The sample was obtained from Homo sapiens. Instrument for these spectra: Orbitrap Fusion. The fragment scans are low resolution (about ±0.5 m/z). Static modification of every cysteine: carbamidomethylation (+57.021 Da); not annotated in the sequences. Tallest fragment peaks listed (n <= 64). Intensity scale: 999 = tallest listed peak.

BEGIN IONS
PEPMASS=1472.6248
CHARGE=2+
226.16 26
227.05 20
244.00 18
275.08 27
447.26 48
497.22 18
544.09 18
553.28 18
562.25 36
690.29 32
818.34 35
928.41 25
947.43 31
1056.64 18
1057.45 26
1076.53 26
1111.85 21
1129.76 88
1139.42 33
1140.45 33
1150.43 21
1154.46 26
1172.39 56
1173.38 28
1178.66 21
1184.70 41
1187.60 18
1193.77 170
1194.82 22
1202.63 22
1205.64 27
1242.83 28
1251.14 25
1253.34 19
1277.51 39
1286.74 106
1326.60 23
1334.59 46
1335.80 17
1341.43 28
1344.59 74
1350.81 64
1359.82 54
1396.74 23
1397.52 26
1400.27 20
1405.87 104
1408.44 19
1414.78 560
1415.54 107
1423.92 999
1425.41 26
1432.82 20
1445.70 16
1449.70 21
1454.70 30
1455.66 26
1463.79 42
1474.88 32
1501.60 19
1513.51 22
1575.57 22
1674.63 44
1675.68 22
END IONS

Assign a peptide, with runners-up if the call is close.
  ESEDKPEIEDVGS(ph)DEEEEKKDGDKK (99%)

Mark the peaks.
{"275.08": "y2", "447.26": "y4", "562.25": "y5", "690.29": "y6", "818.34": "y7", "947.43": "y8", "1076.53": "y9", "1205.64": "y10", "1334.59": "y11", "1449.70": "y12", "1178.66": "y20(2+)", "928.41": "b8", "1057.45": "b9", "1172.39": "b10", "1575.57": "y14-98", "1674.63": "y15-98", "1193.77": "y21-98(2+)", "1251.14": "y22-98(2+)", "1154.46": "b10-18", "1397.52": "b13-98", "1286.74": "b23-98(2+)", "1129.76": "y20-98(2+) or y19(2+)", "1423.92": "prec-98(2+)", "1463.79": "prec-18(2+)", "1173.38": "b10+i", "1675.68": "y15-98+i"}

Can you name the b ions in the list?
b8, b9 and b10.

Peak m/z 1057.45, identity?
The peak at m/z 1057.45 is b9: the first 9 residues (ESEDKPEIE), charge 1+.